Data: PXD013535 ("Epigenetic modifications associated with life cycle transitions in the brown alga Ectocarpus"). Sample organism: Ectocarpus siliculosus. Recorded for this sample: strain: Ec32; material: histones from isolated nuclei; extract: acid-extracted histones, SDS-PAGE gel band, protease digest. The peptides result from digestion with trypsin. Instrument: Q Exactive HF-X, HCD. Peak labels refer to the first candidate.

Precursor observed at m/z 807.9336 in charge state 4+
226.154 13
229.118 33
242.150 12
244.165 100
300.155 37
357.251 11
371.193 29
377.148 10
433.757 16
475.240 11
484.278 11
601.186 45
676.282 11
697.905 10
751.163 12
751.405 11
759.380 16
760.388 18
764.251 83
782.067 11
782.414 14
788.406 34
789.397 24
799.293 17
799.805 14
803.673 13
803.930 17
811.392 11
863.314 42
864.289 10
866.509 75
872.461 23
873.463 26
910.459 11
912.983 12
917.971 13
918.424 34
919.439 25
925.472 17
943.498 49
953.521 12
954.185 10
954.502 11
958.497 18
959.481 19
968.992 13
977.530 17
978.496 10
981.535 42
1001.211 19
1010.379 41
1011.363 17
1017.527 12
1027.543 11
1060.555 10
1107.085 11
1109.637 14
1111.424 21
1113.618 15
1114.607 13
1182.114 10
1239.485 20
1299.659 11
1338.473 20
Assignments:
244.165	y_2 +PK
357.251	y_3 +L
866.509	y_8
433.757	y_8²⁺
981.535	y_9 +D
1109.637	y_10 +K
697.905	y_13²⁺ +TLA
912.983	y_17²⁺
1027.543	y_19²⁺ +TK
953.521	y_26³⁺
229.118	b_2 +DL
300.155	b_3 +A
371.193	b_4 +A
484.278	b_5 +L
1017.527	b_9
760.388	b_14²⁺
917.971	b_17²⁺ +ISD
1060.555	b_20²⁺ +TLA
1182.114	b_22²⁺ +KD
788.406	b_22³⁺
226.154	y_2-H2O
872.461	b_8-NH3
959.481	b_18-H2O²⁺
803.673	precursor-NH3⁴⁺
803.930	precursor-NH3⁴⁺ isotope
873.463	b_8-NH3 isotope
Possible sequences:
1) DLAALKNYQSATKDISDTLAKDPQANVLPK: 0.90
Mods: none
Source protein: Uncharacterized protein (Esi_0176_0063, D8LGT3)
Location: 111-140
Species: Ectocarpus siliculosus
Neutral mass: 3227.705 Da
Order taken from the database: D1-L2, K6-Q9, S10-A11, T12-K13, I15-D17, T18-A20, P23-V27, P29-K30